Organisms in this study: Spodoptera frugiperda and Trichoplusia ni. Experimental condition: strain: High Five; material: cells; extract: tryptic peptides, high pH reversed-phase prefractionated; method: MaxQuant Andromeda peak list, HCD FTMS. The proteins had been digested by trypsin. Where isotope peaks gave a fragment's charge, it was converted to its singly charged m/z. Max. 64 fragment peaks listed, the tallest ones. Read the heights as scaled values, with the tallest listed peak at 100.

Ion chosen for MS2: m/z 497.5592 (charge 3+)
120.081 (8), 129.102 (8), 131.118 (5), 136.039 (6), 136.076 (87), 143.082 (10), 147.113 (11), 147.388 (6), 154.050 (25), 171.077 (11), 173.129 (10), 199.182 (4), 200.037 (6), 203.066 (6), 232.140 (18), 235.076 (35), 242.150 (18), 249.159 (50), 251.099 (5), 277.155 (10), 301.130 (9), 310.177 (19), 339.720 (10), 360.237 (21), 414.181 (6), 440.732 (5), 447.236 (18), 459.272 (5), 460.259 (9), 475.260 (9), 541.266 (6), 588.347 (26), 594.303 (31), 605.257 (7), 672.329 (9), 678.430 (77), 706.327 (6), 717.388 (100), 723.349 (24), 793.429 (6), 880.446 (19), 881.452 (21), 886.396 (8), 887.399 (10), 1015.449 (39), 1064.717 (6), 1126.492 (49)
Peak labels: 120.081 Imm-F, 129.102 y1-18, 136.076 Imm-Y, 147.113 y1, 171.077 b2-64, 235.076 b2, 310.177 y2, 447.236 y3, 541.266 b5-64, 594.303 y4, 605.257 b5, 706.327 y5-17, 723.349 y5, 886.396 y6, 1015.449 y7, 1126.492 y8-17
Proposed peptides:
#1 SM[+15.9949]LQEYEFHYK (99%)
Monoisotopic mass: 1489.6548 Da
Error: +0.7 ppm
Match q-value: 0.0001
From protein: Chromodomain-helicase-DNA-binding protein 7 (LOC113501251, A0A7E5WBN9)